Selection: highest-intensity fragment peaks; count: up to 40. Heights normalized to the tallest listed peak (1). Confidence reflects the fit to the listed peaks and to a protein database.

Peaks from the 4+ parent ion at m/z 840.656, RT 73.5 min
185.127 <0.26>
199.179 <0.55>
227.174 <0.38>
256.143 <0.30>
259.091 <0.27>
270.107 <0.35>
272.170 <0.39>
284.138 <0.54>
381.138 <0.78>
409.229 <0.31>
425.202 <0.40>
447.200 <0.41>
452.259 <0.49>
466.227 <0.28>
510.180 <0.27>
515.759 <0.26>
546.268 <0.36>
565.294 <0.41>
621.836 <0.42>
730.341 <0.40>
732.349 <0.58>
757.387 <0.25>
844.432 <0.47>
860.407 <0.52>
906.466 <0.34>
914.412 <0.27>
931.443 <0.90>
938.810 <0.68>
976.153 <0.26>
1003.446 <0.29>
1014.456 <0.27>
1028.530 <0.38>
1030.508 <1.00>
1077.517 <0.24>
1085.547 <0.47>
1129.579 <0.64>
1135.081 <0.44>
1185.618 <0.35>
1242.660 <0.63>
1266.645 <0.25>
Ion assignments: 1030.508: y9, 931.443: y8, 938.810: y24+++, 1129.579: y10, 1242.660: y11, 732.349: y6, 199.179: int. IL-CO, 284.138: int. PW, 860.407: y7, 844.432: y22+++, 1085.547: y19++, 1135.081: y20++, 621.836: y11++, 565.294: y10++, 447.200: int. PWY, 272.170: y2, 227.174: int. IL, 546.268: int. PWYV, 270.107: b3-H2O, 906.466: y16++, 409.229: y3, 256.143: int. PW-CO, 466.227: y8++, 259.091: int. EE, 914.412: y8-NH3, 515.759: y9++, 1077.517: y28+++
Putative peptide: EGTEEPWYVVDKDVENNILVVAQGHEHPR
Posterior probability: 0.99
Explained intensity: 73%
Cleavages seen: 14 of 28
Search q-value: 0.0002
Precursor neutral mass: 3358.595 Da
Order taken from the database: G2-E5, P6-W7, Y8-V9, D11-D13, V14-I18, G24-E26, P28-R29

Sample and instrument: The enzyme used for digestion was trypsin. Spectra were acquired by HCD fragmentation; the instrument was Orbitrap Fusion Lumos.